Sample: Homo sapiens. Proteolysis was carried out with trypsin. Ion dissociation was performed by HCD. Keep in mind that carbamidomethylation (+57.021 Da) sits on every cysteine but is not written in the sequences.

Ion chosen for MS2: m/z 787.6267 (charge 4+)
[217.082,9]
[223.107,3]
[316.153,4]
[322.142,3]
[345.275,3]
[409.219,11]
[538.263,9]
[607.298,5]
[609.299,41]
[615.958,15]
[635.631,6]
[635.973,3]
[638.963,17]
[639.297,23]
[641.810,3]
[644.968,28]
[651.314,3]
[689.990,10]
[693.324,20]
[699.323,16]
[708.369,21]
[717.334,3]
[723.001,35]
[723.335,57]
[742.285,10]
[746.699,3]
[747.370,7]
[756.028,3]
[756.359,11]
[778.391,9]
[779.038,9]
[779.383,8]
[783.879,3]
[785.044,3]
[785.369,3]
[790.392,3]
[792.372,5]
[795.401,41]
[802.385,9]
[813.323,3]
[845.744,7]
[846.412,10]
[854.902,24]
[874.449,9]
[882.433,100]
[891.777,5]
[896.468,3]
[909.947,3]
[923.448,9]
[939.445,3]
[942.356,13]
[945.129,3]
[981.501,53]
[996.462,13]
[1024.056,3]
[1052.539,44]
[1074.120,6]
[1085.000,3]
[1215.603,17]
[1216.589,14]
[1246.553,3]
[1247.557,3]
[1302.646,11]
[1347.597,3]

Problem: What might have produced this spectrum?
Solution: TDVCHEAEPVRTLAEHSYAVSSVAEAYR, 99%

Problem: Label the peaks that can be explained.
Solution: b2 at 217.082; b3 at 316.153; internal SYA at 322.142; y3 at 409.219; y4 at 538.263; y5 at 609.299; b16+++ at 615.958; b17+++ at 644.968; b18+++ at 699.323; y6 at 708.369; b19+++ at 723.001; b19+++ M+1 at 723.335; b6 at 742.285; b20+++ at 756.028; y7 at 795.401; b7 at 813.323; b15++ at 854.902; y8 at 882.433; b8 at 942.356; y9 at 981.501; y10 at 1052.539; y11 at 1215.603; y12 at 1302.646